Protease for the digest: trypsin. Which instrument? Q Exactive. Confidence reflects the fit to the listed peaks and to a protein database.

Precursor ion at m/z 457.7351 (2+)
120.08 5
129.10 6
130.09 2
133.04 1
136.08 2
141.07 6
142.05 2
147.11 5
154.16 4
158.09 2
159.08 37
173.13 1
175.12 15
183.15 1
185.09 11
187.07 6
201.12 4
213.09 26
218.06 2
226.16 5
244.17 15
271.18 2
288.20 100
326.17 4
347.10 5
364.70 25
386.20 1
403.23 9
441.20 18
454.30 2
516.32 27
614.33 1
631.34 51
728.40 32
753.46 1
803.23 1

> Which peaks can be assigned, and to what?
- y1 +R, 175.12
- y2 +I, 288.20
- y3 +D, 403.23
- y4 +L, 516.32
- y5 +D, 631.34
- y6 +P, 728.40
- y6(2+), 364.70
- b2 +DA, 187.07
- y1-17, 158.09
- y2-17, 271.18
- y3-17, 386.20
- y5-17, 614.33
- a2, 159.08
- internal PD-28, 185.09
- internal PD, 213.09
- internal PDL, 326.17
- internal PDLD, 441.20

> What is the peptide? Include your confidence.
DAPDLDIR, 99%

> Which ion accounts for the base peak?
m/z: 288.20 | Ion: y2 | Description: the last 2 residues (IR), charge 1+

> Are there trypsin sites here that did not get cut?
There are none.